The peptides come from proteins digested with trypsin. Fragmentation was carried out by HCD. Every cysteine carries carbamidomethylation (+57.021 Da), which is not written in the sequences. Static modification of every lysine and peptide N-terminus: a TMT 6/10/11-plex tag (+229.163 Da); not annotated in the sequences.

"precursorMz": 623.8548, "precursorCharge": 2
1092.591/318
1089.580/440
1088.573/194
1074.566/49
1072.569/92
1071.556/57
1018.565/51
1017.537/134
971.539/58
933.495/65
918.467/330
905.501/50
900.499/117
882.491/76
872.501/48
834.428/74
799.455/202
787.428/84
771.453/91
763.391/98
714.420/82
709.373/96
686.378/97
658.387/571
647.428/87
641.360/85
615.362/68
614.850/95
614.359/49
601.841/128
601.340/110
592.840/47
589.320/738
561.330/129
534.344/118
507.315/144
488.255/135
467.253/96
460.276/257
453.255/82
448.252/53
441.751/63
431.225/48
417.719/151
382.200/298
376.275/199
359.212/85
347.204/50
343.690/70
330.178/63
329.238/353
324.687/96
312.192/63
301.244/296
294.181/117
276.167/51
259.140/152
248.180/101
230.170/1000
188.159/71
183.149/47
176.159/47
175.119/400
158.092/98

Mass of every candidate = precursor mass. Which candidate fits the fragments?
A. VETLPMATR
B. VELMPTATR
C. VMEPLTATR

Chosen: C (VMEPLTATR). b and y ions with a match: 7 for A, 9 for B and 15 for C.

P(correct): 99%
Peaks accounted for:
* 230.170 = cleaved tag
* 589.320 = b3
* 658.387 = y6
* 175.119 = y1
* 329.238 = b1
* 918.467 = y8
* 301.244 = a1
* 460.276 = b2
* 799.455 = b5
* 259.140 = y2-NH3
* 561.330 = y5
* 900.499 = b6
* 294.181 = int PLT-H2O
* 158.092 = y1-NH3
* 686.378 = b4
* 614.850 = precursor-H2O++
* 641.360 = y6-NH3
* 787.428 = y7
* 882.491 = b6-H2O
* 330.178 = y3-NH3
* 312.192 = int PLT
* 971.539 = b7
* 448.252 = y4
* 276.167 = y2
* 347.204 = y3
* 431.225 = y4-NH3